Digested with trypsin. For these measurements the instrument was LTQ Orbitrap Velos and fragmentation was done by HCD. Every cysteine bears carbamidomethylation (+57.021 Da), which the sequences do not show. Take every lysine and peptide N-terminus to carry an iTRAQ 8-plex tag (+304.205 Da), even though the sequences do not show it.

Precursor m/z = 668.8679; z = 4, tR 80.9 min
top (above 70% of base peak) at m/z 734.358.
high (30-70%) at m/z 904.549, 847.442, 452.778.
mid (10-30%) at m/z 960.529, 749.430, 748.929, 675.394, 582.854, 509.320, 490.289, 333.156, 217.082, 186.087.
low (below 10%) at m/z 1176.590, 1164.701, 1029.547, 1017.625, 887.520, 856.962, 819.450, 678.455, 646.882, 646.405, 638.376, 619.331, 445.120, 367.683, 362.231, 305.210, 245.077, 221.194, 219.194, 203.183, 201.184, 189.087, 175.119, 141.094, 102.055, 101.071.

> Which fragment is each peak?
175.119 y1 +R, 678.455 y3 +AK, 904.549 y5 +PE, 452.778 y5++, 1017.625 y6 +L, 509.320 y6++, 1164.701 y7 +F, 582.854 y7++, 646.882 y8++ +Q, 675.394 y9++ +G, 748.929 y10++ +F, 856.962 y12++ +SE, 362.231 b1 +G, 490.289 b2 +Q, 619.331 b3 +E, 734.358 b4 +D, 847.442 b5 +L, 960.529 b6 +L, 1176.590 b8 +SE, 887.520 y5-NH3, 638.376 y8-NH3++, 1029.547 b7-H2O, 819.450 a5, 186.087 int. GQ, 189.087 int. SE-CO, 217.082 int. SE, 245.077 int. ED, 333.156 int. FGQ, 101.071 imm. Q, 102.055 imm. E, 305.210 tag ion, 749.430 y10++ M+1

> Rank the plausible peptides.
GQEDLLSEFGQFLPEAKR - confident

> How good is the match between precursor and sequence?
Using the theoretical m/z of 668.8680, one obtains an error of -0.2 ppm.

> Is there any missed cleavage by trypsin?
The chain stayed uncut after K17, which makes 1.

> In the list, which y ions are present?
y1, y3, y5, y6, y7, y8, y9, y10 and y12.